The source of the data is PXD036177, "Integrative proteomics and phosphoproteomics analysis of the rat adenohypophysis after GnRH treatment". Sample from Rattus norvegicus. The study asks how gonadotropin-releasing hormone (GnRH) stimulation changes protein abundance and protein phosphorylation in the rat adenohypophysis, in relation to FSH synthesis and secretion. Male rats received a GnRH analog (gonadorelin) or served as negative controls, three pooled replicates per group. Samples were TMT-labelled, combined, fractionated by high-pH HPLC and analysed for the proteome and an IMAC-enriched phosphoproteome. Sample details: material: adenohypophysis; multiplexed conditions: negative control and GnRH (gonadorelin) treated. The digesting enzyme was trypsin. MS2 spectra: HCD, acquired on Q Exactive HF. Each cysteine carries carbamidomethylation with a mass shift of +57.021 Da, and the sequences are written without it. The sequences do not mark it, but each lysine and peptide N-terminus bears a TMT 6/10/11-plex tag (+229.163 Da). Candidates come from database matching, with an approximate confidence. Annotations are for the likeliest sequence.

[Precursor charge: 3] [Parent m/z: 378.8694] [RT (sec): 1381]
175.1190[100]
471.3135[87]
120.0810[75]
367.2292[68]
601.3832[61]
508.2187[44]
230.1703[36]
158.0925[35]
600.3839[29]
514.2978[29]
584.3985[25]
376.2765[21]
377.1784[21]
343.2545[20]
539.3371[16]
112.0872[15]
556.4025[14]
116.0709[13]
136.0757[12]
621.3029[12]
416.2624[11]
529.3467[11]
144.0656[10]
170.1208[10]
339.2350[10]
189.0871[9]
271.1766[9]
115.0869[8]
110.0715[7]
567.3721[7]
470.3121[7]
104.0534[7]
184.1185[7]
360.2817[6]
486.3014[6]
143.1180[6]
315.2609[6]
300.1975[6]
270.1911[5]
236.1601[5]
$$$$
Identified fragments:
ion	m/z
y1 +R	175.1190
y3 +SD	377.1784
y4 +M	508.2187
y5 +L	621.3029
b1 +H	367.2292
b1^2	184.1185
b2 +F	514.2978
y1-17	158.0925
a1	339.2350
a2	486.3014
M immonium	104.0534
H immonium	110.0715
R-17 immonium	112.0872
F immonium	120.0810
whole tag	230.1703
Top candidate: HFLMSDR (confident)
Modifications: only the fixed ones; Formula: C47[13C]4H80N13[15N]O13S; Theoretical neutral mass: 1133.5855 Da; Explained intensity: 53%; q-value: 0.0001; Species: Rattus norvegicus; Observed mass: 1133.586 Da